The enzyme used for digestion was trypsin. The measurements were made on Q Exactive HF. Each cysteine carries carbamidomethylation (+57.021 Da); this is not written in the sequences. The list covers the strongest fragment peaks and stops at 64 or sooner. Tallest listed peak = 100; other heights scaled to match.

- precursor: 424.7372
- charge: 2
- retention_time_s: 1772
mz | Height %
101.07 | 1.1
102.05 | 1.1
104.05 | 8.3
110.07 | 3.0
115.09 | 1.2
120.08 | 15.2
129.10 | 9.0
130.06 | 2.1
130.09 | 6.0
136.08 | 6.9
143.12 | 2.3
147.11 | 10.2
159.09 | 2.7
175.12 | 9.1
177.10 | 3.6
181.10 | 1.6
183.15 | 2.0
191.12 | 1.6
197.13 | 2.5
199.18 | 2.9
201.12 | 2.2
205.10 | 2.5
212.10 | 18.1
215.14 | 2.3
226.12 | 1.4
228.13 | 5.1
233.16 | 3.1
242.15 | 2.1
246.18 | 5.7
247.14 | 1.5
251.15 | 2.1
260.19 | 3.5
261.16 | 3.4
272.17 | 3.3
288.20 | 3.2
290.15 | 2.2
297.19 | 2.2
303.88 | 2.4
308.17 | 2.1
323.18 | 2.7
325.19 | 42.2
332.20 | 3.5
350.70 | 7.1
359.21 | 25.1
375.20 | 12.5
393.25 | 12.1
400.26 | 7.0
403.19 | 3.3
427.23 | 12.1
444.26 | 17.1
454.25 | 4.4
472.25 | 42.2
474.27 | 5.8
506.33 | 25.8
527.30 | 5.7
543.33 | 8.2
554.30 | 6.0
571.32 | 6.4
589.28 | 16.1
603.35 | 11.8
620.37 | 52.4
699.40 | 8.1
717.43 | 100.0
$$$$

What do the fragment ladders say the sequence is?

The precursor m/z of 424.7372 at charge 2+ translates to a neutral mass of 847.460 Da.

y series, C-terminal end first, starting from the mass of water plus a proton (19.018):
y1 147.11: +128.09 = K
y2 246.18: +99.07 = V
y3 393.25: +147.07 = F
y4 506.33: +113.08 = L/I
y5 620.37: +114.04 = N
y6 717.43: +97.06 = P
Delta mass, final y ion to intact peptide (MH+): 131.04 = M

MPNLFVK matches; calculated mass 847.463 Da. These steps cannot tell L from I.

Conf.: secure
Annotated peaks: {"104.05": "imm M", "120.08": "imm F", "129.10": "y1-H2O", "130.09": "y1-NH3", "147.11": "y1", "212.10": "int PN", "228.13": "int NL", "233.16": "int LF-CO", "246.18": "y2", "247.14": "int FV", "261.16": "int LF", "325.19": "int PNL", "350.70": "y6-NH3++", "359.21": "y6++", "375.20": "int NLF", "393.25": "y3", "472.25": "int PNLF", "506.33": "y4", "571.32": "int PNLFV", "603.35": "y5-NH3", "620.37": "y5", "717.43": "y6"}